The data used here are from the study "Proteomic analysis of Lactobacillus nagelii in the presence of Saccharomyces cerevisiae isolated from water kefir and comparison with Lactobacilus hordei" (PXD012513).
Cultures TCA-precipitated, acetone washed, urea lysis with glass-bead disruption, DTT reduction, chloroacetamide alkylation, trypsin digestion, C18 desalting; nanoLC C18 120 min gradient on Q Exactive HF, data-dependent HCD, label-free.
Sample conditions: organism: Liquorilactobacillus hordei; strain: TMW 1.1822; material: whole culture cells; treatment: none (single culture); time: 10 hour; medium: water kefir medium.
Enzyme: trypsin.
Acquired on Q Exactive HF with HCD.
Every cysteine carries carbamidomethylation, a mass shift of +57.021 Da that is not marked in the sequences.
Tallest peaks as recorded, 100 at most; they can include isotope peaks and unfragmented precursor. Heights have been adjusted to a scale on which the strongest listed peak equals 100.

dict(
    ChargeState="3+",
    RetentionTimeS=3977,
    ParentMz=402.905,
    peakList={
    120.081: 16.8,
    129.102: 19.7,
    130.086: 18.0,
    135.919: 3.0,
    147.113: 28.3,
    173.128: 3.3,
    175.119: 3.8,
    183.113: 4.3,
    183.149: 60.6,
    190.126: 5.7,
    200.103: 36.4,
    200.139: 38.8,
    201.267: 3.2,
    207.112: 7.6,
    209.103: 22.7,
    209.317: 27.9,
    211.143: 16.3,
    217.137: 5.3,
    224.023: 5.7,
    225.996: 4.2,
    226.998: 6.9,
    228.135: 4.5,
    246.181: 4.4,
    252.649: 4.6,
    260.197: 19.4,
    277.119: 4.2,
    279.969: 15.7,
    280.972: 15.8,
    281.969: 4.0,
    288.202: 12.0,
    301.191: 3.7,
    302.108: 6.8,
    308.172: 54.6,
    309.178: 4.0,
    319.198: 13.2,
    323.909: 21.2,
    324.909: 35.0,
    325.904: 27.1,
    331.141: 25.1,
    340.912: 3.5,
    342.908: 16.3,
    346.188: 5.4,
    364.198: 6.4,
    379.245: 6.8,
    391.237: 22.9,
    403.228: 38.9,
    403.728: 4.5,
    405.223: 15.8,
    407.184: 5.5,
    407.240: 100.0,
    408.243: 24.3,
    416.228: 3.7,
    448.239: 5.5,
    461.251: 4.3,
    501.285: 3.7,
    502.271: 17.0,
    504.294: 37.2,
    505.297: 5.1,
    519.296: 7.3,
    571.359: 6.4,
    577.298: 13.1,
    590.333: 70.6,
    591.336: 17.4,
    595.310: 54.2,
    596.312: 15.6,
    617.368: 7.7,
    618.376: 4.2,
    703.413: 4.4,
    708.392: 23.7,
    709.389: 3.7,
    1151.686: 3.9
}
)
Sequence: AHVVPIAQMIK
Match confidence: 0.99
Calculated monoisotopic mass: 1205.6954 Da
Intensity explained: 44%
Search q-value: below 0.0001
Protein match: PTS system mannose-specific EIIAB component (BSQ49_11165, A0A3Q8CAH5)
Protein positions: 211-221
Species: Liquorilactobacillus hordei
Peaks accounted for:
* 129.102 = y1-H2O
* 130.086 = y1-NH3
* 147.113 = y1
* 209.103 = b2
* 252.649 = b5++
* 260.197 = y2
* 308.172 = b3
* 309.178 = b3 iso1
* 331.141 = AQM internal
* 379.245 = a4
* 391.237 = y3
* 407.240 = b4
* 408.243 = b4 iso1
* 501.285 = y4-H2O
* 502.271 = y4-NH3
* 504.294 = b5
* 505.297 = b5 iso1
* 519.296 = y4
* 590.333 = y5
* 591.336 = y5 iso1
* 703.413 = y6